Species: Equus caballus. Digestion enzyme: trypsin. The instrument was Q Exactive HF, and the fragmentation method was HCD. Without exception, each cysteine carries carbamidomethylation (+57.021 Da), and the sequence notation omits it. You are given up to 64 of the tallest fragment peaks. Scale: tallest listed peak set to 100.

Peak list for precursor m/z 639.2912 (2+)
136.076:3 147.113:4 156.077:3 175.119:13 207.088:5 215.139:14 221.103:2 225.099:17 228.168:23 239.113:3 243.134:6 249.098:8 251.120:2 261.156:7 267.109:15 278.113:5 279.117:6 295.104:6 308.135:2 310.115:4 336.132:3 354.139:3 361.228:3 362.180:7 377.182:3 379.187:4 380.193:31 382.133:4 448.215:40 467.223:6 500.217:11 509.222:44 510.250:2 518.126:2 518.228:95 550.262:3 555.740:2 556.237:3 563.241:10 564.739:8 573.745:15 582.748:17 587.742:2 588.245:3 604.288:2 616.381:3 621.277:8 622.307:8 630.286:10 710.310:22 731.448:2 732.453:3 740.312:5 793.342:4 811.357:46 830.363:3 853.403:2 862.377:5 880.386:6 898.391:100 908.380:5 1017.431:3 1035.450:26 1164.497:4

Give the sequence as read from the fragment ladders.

Neutral precursor mass: 1276.568 Da, from m/z 639.2912 at charge 2+.

y series, read from the C-terminus, beginning at water plus a proton (19.018):
y1 175.119: +156.101 = R
y 448.215: +273.096 = a gap, perhaps C(+57.02) + L/I, or S + W
y 563.241: +115.026 = D
y 710.310: +147.069 = F
y 811.357: +101.047 = T
y 898.391: +87.034 = S
y 1035.450: +137.059 = H
y 1164.497: +129.047 = E
Delta (MH+ - last y): 113.08 = L/I

Here is the b series, read from the N-terminus and starting from a proton (1.007):
b2 243.134: +242.127 = a gap, perhaps E + L/I, or K + N
b3 380.193: +137.059 = H
b4 467.223: +87.030 = S
b 830.363: +363.140 = a gap, left open

Sequence with mass gaps: LEHSTFD<273.096>R. Any L could be I.

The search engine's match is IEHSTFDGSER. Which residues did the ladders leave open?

GSE weighs 273.096, for the gap of 273.096.
The whole peptide comes to 1276.568 Da, against 1276.568 measured.

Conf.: almost certain, 99%
Identified fragments: {"175.12": "y1", "207.09": "internal-HS-H2O", "215.14": "a2", "225.10": "internal-HS", "239.11": "internal-EH-CO", "243.13": "b2", "249.10": "internal-EH-H2O", "267.11": "internal-EH", "336.13": "internal-EHS-H2O", "354.14": "internal-EHS", "362.18": "b3-H2O", "380.19": "b3", "448.22": "y4", "467.22": "b4", "509.22": "y9-H2O 2+", "518.23": "y9 2+", "550.26": "b5-H2O", "563.24": "y5", "573.75": "y10-H2O 2+", "582.75": "y10 2+", "630.29": "precursor-H2O 2+", "710.31": "y6", "793.34": "y7-H2O", "811.36": "y7", "830.36": "b7", "880.39": "y8-H2O", "898.39": "y8", "1017.43": "y9-H2O", "1035.45": "y9", "1164.50": "y10"}